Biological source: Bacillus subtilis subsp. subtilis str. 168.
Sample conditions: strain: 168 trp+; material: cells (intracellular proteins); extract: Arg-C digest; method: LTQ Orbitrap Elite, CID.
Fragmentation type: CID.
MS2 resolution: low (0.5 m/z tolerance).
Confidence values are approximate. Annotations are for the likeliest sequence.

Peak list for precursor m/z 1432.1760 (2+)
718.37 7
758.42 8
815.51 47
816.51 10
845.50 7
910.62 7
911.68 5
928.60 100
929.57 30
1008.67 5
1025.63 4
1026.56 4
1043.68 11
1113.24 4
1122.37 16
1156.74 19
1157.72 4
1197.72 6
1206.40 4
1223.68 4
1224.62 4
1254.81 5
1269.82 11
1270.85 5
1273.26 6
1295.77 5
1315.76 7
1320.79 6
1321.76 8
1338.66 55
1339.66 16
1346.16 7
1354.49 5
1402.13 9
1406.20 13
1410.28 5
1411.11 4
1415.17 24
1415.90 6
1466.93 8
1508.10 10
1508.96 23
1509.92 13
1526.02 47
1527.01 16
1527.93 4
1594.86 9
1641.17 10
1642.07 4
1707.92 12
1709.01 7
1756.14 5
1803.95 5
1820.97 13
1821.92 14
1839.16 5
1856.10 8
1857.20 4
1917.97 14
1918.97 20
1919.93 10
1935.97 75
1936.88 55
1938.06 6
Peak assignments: 928.60: y7 | 1935.97: b17 | 1338.66: b12 | 1936.88: b17 isotope | 1526.02: y12 | 815.51: y6 | 929.57: y7 isotope | 1508.96: y12-NH3 | 1918.97: b17-NH3 | 1156.74: y9 | 1122.37: y18(2+) | 1339.66: b12 isotope | 1527.01: y12 isotope | 1917.97: b17-H2O | 1821.92: b16 isotope | 1509.92: y12-NH3 isotope | 1820.97: b16 | 1707.92: b15 | 1043.68: y8 | 1269.82: y10 | 1919.93: b17-NH3 isotope | 816.51: y6 isotope | 1594.86: b14 | 1856.10: y15 | 758.42: b7 | 718.37: y5 | 910.62: y7-H2O | 845.50: b8 | 1709.01: b15 isotope | 1320.79: b12-H2O | 1839.16: y15-NH3 | 1008.67: b9 | 1270.85: y10 isotope | 1803.95: b16-NH3 | 1113.24: y18-H2O(2+) | 1026.56: y8-NH3 | 1157.72: y9 isotope | 1857.20: y15 isotope | 1223.68: b11 | 1025.63: y8-H2O
Proposed peptide: GMMTTVHSYTNDQQILDLPHKDYR
Confidence in the match: near certain, 99%
Could also be: none in contention
Modified residues: none | Error: -1.9 ppm | Intensity explained: 81% | Protein: Glyceraldehyde-3-phosphate dehydrogenase 1 (gapA, P09124) | Organism: Bacillus subtilis